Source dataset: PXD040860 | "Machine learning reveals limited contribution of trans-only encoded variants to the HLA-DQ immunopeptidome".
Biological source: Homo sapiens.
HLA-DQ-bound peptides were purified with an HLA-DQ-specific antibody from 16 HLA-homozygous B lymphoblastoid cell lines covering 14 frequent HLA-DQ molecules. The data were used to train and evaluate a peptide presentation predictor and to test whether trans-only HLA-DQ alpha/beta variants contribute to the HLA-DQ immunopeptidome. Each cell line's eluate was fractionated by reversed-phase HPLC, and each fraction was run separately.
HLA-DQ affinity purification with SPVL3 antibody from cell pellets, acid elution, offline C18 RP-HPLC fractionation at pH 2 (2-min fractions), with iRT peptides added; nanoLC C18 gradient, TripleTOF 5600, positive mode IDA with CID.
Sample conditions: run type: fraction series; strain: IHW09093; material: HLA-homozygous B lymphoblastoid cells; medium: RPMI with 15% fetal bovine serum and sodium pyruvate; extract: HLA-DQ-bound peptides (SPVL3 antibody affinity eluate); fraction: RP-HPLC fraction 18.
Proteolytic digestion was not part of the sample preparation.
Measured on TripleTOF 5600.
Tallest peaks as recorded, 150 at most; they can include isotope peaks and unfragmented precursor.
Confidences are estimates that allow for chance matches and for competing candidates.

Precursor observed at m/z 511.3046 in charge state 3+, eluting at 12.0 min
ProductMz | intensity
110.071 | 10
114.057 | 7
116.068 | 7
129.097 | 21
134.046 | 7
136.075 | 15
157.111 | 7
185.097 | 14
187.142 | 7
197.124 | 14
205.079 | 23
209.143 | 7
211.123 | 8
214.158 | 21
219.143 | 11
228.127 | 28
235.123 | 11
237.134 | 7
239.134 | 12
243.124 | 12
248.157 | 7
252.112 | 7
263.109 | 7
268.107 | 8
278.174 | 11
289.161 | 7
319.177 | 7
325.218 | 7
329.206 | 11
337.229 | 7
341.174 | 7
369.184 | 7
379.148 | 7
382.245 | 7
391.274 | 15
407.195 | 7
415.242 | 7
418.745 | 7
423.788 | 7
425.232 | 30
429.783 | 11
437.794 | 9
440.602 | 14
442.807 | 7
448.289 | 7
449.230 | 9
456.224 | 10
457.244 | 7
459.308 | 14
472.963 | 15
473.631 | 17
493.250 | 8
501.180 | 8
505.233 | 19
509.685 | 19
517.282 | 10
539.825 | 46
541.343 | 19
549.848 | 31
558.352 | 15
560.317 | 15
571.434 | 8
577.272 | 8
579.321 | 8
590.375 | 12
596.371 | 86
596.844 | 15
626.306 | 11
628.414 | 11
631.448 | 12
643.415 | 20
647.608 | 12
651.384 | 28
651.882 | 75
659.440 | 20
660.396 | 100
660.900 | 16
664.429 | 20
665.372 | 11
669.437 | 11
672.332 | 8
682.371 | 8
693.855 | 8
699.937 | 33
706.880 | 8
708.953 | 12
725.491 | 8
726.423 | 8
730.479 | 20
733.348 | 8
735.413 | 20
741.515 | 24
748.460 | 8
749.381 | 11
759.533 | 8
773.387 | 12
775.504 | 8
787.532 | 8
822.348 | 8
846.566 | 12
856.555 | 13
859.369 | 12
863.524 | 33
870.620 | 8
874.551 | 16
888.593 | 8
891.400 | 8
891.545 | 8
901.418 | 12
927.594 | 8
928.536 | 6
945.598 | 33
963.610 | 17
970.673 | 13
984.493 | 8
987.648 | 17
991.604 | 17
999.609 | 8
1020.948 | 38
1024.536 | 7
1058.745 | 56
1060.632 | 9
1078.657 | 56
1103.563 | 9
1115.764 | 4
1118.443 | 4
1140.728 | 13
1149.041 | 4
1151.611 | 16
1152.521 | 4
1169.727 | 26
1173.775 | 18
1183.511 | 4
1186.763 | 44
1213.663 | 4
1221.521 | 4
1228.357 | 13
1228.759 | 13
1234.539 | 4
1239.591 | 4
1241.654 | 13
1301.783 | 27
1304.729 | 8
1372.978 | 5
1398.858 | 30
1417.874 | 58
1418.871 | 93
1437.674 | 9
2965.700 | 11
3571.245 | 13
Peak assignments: 134.046 -> y1+ +D, 205.079 -> y2+ +A, 579.321 -> y5+ +KFV, 735.413 -> y6+ +R, 863.524 -> y7+ +K, 991.604 -> y8+ +K, 1078.657 -> y9+ +S, 539.825 -> y9++, 596.371 -> y10++ +I, 660.396 -> y11++ +Q, 440.602 -> y11+++, 1418.871 -> y12+ +V, 473.631 -> y12+++, 114.057 -> b1+ +(+42.01)-A, 341.174 -> b3+ +VQ, 541.343 -> b9++, 1228.759 -> b10+ +F, 664.429 -> b11++ +V, 1398.858 -> b12+ +A, 699.937 -> b12++, 1060.632 -> y9-H2O+, 1301.783 -> y11-H2O+, 651.882 -> y11-NH3++, 651.384 -> b6-H2O+, 660.900 -> y11++ 13C
Likeliest peptide: (+42.01)-AVQISKKRKFVAD
Reliability: very high, 99%
Not ruled out: none
PTMs: acetylation on the N-terminus | Molecular formula: C69H118N20O19 | Calculated monoisotopic mass: 1530.8882 Da | Precursor error: +2.5 ppm | Bond coverage: 12 of 12 | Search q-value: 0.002 | Neutral mass: 1530.892 Da | Order not fixed by the main ion series: none